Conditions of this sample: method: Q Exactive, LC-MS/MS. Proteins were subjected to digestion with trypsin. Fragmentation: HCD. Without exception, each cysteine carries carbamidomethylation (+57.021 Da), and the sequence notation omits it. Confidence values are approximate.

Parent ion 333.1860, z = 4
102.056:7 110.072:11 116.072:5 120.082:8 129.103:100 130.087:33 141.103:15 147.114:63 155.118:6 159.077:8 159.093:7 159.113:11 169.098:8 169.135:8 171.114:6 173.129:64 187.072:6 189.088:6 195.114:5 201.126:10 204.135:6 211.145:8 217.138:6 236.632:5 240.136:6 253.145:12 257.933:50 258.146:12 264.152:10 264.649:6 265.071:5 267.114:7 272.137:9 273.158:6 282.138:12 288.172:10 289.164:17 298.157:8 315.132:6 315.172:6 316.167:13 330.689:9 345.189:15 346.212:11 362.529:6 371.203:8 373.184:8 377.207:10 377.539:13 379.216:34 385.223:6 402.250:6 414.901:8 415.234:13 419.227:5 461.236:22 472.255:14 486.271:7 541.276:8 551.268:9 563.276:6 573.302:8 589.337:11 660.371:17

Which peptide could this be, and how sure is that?
- SIRDTPAKN[Deamidated]AQK, 90%
- SIRDTPAKNAQ[Deamidated]K, 5%
These differ only in where the modification sits.

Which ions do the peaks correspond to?
y1 147.114
y3 346.212
y4 461.236
y5 589.337
y6 660.371
y6++ 330.689
y7++ 379.216
y7+++ 253.145
y10+++ 377.207
y11+++ 414.901
b2 201.126
b4 472.255
b4++ 236.632
b5 573.302
b7++ 371.203
y1-H2O 129.103
y1-NH3 130.087
y2-NH3 258.146
a2 173.129
int PA-CO 141.103
int N[Deamidated]A-CO 159.077
int PA 169.098
int N[Deamidated]A 187.072
int RD 272.137
int N[Deamidated]AQ 315.132
int RDT 373.184
int IRD 385.223
int IRDT 486.271
y10+++ isotope 377.539

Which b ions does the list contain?
b2, b4, b5 and b7.

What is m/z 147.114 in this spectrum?
m/z: 147.114 | Ion: y1 | Description: the last residue (K), charge 1+